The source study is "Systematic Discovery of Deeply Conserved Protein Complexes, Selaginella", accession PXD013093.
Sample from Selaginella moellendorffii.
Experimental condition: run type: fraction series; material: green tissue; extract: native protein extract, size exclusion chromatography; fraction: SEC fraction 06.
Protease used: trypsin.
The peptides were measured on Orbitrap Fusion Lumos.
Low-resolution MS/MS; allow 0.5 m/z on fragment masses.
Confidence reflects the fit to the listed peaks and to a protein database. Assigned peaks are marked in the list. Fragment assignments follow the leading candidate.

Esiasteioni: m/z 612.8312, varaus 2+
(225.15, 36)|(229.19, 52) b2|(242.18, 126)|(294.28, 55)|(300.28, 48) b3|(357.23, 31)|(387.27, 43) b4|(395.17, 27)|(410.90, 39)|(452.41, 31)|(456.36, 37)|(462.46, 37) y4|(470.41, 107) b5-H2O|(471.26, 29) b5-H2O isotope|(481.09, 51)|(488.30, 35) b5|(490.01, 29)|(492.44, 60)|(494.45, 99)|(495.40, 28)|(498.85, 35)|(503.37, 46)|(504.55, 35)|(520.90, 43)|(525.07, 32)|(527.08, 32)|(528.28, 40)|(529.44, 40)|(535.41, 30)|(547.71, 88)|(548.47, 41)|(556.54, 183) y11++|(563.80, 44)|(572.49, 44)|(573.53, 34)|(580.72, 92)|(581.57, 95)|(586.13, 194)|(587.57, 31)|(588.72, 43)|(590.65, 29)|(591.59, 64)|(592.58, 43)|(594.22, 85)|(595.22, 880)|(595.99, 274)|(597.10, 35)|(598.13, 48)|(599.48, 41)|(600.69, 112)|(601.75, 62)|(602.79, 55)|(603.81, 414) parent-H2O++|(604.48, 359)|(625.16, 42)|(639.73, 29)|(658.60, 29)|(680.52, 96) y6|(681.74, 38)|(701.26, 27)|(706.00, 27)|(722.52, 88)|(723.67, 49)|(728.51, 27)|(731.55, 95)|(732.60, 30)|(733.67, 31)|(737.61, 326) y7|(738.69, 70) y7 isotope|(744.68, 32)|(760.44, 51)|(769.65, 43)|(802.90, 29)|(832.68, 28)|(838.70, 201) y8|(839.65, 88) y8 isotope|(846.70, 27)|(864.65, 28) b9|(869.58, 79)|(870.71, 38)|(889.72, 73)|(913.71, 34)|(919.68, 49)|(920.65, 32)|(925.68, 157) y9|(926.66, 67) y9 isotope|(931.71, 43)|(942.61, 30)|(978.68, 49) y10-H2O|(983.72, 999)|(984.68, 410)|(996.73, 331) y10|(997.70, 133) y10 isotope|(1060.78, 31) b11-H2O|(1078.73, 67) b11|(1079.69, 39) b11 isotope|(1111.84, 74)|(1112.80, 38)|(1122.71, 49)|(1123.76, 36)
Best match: IDASTGAFTTLK
Confidence: 0.90
Alternative assignments: none
Precursor error: +6.6 ppm
Intensity explained: 29%
Cleavages seen: 9 of 11
Neutral mass: 1223.648 Da